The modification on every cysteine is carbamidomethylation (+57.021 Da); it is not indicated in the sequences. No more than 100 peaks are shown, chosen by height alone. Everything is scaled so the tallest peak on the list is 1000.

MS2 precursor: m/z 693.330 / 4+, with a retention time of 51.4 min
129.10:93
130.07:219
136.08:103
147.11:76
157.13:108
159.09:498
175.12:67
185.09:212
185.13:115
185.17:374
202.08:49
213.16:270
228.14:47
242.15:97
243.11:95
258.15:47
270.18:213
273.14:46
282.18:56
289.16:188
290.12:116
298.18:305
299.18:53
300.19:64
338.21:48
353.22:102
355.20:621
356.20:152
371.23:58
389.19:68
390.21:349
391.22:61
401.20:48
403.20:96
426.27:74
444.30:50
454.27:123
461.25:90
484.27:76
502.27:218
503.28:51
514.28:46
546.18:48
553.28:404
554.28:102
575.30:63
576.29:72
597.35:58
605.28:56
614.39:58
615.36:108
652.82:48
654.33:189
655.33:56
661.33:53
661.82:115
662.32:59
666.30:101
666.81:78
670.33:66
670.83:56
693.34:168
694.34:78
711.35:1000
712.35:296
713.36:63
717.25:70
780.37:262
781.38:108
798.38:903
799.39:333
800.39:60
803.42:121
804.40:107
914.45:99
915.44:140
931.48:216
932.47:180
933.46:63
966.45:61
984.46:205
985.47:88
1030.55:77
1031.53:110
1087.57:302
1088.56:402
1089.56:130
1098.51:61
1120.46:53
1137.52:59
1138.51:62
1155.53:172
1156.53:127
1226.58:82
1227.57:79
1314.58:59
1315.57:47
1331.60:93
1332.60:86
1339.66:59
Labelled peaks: y1 +R = 175.12, y3 +GG = 289.16, y4 +T = 390.21, y5 +Y = 553.28, y6 +T = 654.33, y7 +G = 711.35, y8 +S = 798.38, y9 +W = 984.46, y10 +N = 1098.51, y11 +G = 1155.53, y12 +A = 1226.58, y13 +L = 1339.66, y13^2 = 670.33, b2 +VL = 213.16, b3 +S = 300.19, b4 +A = 371.23, b5 +M = 502.27, b6 +I = 615.36, b13 = 1331.60, y8-H2O = 780.37, y9-H2O = 966.45, y11-H2O = 1137.52, y11-NH3 = 1138.51, y12-NH3^2 = 605.28, y13-H2O^2 = 661.33, y13-NH3^2 = 661.82, b3-H2O = 282.18, b4-H2O = 353.22, b6-H2O = 597.35, b13-NH3 = 1314.58, a2 = 185.17, int(LA-CO) = 157.13, int(LA) = 185.13, int(NS) = 202.08, int(IN) = 228.14, int(LAG) = 242.15, int(AGN) = 243.11, int(GVL) = 270.18, int(SAM) = 290.12, int(LSAM) = 403.20, imm Y = 136.08, imm W = 159.09, y4 isotope = 391.22, b5 isotope = 503.28, y5 isotope = 554.28, y6 isotope = 655.33, y13-NH3^2 isotope = 662.32, y13^2 isotope = 670.83, y7 isotope = 712.35, y7 2nd isotope = 713.36, y8-H2O isotope = 781.38, y8 isotope = 799.39, y8 2nd isotope = 800.39, y9 isotope = 985.47, y11 isotope = 1156.53, y12 isotope = 1227.57, b13 isotope = 1332.60
Best match: VLSAMINSNDDNGVLAGNWSGTYTGGR selected as M+1
Estimated probability: 0.55
Lower-ranked matches: VLSAMINSNDDN[+0.9840]GVLAGNWSGTYTGGR, probability 0.20; VLSAMINSN[+0.9840]DDNGVLAGNWSGTYTGGR, probability 0.10; VLSAMIN[+0.9840]SNDDNGVLAGNWSGTYTGGR, probability 0.05
Source protein: Protein-glutamine gamma-glutamyltransferase E (TGM3, Q08188)
Taxon: Homo sapiens
Neutral mass: 2769.291 Da (M+1 peak)

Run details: This sample is of Homo sapiens origin. Digestion: trypsin. Peptides were fragmented with HCD.